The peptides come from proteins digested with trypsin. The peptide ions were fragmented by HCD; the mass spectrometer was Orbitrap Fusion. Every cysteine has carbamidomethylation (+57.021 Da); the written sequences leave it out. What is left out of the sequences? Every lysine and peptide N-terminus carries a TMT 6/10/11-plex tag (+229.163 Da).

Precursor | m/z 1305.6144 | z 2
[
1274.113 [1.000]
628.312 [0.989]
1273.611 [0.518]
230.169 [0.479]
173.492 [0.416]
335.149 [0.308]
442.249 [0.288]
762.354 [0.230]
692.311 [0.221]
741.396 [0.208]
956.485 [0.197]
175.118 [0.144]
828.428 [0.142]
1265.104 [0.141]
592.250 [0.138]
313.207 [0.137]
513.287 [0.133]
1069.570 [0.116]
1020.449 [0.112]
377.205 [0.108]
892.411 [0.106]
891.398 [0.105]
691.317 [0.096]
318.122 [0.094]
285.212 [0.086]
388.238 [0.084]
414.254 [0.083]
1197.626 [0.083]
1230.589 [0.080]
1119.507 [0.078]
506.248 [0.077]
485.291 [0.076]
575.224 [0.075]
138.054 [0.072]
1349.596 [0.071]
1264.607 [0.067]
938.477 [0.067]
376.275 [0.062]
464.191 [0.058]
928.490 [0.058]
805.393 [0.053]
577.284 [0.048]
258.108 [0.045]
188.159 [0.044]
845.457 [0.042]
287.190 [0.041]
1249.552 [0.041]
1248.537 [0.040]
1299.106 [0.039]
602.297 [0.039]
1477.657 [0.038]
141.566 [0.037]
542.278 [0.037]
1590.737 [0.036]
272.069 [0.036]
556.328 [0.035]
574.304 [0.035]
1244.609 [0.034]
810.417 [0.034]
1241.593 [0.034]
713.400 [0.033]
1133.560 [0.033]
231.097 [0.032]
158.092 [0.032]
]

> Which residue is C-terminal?
Arginine, symbol R.

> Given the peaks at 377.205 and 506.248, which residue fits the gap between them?
Spacing 129.043 -> glutamate (E), residue mass 129.043.

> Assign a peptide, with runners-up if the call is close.
M(ox)EADLSQLQTEVEEAVQECR (0.99)

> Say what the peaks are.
[(1274.11, "precursor-CH4SO++ 13C"), (628.31, "b4-CH4SO"), (1273.61, "precursor-CH4SO++"), (230.17, "whole tag"), (335.15, "y2"), (442.25, "b2-CH4SO"), (762.35, "y6"), (692.31, "b4"), (741.40, "b5-CH4SO"), (956.49, "b7-CH4SO"), (175.12, "y1"), (828.43, "b6-CH4SO"), (592.25, "y4"), (513.29, "b3-CH4SO"), (1069.57, "b8-CH4SO"), (377.21, "b1"), (891.40, "y7"), (691.32, "y5"), (318.12, "y2-NH3"), (1197.63, "b9-CH4SO"), (1119.51, "y9"), (506.25, "b2"), (575.22, "y4-NH3"), (1349.60, "y11"), (464.19, "y3"), (805.39, "b5"), (577.28, "b3"), (1477.66, "y12"), (1590.74, "y13"), (1244.61, "b9-NH3"), (1133.56, "b8"), (158.09, "y1-NH3")]

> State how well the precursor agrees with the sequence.
With a calculated m/z of 1305.6149, the error comes to -0.4 ppm.